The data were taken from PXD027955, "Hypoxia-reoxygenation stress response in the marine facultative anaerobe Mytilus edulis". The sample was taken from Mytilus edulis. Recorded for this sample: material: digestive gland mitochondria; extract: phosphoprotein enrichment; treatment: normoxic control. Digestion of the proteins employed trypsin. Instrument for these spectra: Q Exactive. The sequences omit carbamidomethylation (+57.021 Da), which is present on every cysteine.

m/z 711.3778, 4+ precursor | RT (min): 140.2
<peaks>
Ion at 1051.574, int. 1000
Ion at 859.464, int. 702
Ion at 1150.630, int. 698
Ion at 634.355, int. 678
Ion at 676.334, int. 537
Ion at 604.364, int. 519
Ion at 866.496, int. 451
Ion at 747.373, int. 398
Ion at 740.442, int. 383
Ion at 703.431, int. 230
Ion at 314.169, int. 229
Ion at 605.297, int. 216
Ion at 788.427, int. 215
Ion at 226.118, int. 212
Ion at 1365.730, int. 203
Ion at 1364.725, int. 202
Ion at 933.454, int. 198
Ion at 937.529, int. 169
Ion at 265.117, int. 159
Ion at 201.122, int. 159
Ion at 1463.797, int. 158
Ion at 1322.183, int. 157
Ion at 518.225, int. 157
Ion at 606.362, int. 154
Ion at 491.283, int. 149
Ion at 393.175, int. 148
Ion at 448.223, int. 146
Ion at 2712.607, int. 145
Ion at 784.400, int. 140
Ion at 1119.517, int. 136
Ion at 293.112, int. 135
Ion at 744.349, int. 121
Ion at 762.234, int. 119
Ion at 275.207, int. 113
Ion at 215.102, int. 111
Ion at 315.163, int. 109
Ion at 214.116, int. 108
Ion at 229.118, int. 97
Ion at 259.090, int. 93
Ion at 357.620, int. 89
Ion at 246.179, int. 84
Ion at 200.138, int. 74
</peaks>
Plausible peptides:
1. KTGAYLPGAYEEVVDVVNAYVLTDKK - 0.99
Modified residues: none | Molecular formula: C130H204N30O41 | Precursor error: +0.7 ppm | Explained intensity: 70% | Backbone bonds with an ion: 13 of 25 | Residues the ladder does not order: K1-L6, P7-G8, Y10-V13, D15-V16, T23-D24
Identified fragments: [(201.122, "internal EV-28"), (214.116, "internal VN"), (215.102, "internal VD"), (226.118, "internal PGA"), (229.118, "internal EV"), (259.090, "internal EE"), (265.117, "internal YE-28"), (275.207, "y2"), (293.112, "internal YE"), (314.169, "internal VVD"), (393.175, "internal TGAY"), (491.283, "y4"), (518.225, "internal PGAYE"), (604.364, "y5"), (606.362, "a6"), (634.355, "b6"), (703.431, "y6"), (788.427, "b8"), (859.464, "b9"), (866.496, "y7"), (937.529, "y8"), (1051.574, "y9"), (1150.630, "y10"), (1364.725, "y12"), (1365.730, "y12 iso1"), (1463.797, "y13")]